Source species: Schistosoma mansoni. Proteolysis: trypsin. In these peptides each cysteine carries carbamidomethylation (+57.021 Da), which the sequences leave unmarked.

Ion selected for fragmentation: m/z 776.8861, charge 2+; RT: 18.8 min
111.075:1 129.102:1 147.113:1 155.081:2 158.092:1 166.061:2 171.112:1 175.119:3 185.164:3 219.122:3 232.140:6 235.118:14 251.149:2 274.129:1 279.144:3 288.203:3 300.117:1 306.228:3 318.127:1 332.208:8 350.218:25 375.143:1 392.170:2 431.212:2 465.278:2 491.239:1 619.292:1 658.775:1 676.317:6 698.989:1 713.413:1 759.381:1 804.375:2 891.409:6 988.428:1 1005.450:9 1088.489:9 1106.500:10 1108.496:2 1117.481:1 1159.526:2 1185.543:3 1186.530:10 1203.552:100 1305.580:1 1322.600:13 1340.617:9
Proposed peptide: VIHPTNSQGQVCGR (99%)
Modified residues: only the fixed ones | Calculated mass: 1551.7576 Da | Backbone bonds with an ion: 12 of 13 | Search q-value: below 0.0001 | Protein: Choline transporter-like protein (A0A5K4F551) | Position in protein: 58-71
Peak labels: y1-NH3 at 158.09; y1 at 175.12; a2 at 185.16; y2 at 232.14; internal HP at 235.12; internal IH at 251.15; b3-H2O at 332.21; b3 at 350.22; y3-NH3 at 375.14; y3 at 392.17; y4 at 491.24; y5 at 619.29; y6 at 676.32; y7 at 804.38; y8 at 891.41; y9-NH3 at 988.43; y9 at 1005.45; y10-H2O at 1088.49; y10 at 1106.50; y11-H2O at 1185.54; y11-NH3 at 1186.53; y11 at 1203.55; y12-H2O at 1322.60; y12 at 1340.62